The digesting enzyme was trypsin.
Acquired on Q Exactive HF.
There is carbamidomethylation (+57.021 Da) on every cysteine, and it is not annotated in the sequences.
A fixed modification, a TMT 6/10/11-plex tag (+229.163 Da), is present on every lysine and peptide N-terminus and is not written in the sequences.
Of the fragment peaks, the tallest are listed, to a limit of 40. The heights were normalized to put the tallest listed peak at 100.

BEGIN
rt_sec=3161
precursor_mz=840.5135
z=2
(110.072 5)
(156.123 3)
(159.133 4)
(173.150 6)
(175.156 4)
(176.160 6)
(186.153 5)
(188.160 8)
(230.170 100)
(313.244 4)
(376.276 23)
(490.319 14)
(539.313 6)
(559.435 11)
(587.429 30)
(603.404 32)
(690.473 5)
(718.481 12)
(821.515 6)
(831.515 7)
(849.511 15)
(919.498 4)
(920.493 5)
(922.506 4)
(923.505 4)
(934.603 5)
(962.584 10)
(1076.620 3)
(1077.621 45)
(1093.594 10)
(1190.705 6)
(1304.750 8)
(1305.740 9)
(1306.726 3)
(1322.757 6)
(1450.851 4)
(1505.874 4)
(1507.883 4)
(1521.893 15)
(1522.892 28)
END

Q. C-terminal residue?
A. Residue: lysine (K).

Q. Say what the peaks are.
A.
whole tag 230.170
y1 376.276
y2 490.319
b5^2 539.313
a1 559.435
b1 587.429
y3 603.404
a2 690.473
a3 821.515
y5 831.515
b3 849.511
b5 1077.621
y7 1093.594
b6 1190.705
b7 1304.750

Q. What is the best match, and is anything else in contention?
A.
  KMMLDLNK (99%)

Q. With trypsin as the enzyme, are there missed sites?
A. 1, located after K1.